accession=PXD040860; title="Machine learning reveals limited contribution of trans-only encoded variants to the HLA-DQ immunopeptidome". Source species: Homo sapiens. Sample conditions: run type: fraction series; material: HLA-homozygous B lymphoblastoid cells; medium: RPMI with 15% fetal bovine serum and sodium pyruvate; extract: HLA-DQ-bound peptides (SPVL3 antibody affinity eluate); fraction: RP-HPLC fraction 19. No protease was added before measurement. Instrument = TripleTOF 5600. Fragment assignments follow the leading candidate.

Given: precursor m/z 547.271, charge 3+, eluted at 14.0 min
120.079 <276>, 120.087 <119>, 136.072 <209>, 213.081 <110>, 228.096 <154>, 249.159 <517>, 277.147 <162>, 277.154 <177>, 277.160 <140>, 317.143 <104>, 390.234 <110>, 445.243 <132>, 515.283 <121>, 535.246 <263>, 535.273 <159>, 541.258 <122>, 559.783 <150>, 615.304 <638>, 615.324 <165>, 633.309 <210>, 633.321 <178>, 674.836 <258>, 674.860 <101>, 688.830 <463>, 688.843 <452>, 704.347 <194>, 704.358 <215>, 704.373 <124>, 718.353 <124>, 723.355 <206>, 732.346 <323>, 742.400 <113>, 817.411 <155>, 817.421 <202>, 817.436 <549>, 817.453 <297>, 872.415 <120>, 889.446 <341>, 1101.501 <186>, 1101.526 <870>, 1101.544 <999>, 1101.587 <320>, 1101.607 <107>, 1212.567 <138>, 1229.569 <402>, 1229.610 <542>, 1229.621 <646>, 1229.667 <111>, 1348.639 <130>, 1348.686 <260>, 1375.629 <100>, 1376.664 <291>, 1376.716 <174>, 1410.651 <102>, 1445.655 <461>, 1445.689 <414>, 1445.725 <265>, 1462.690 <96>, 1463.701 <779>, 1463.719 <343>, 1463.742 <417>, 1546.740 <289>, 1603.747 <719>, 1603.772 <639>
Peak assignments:
120.079  immonium F
445.243  b7++
541.258  precursor-H2O+++
615.304  b10++
688.843  b11++
723.355  b12-H2O++
732.346  b12++
742.400  b6+
1101.544  b9+
1212.567  b10-NH3+
1229.610  b10+
1376.664  b11+
1445.689  b12-H2O+
1463.701  b12+
1546.740  b13-H2O+
Plausible peptides:
- RDLNRSFPDQFSTG (confidence 90%)
Modified residues: none
Calculated mass: 1638.7750 Da
Share of listed intensity explained: 31%
Cleavages seen: 6 of 13
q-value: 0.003
Taxon: Homo sapiens
Observed mass: 1638.791 Da
Residues the ladder does not order: R1-S6, P8-D9, T13-G14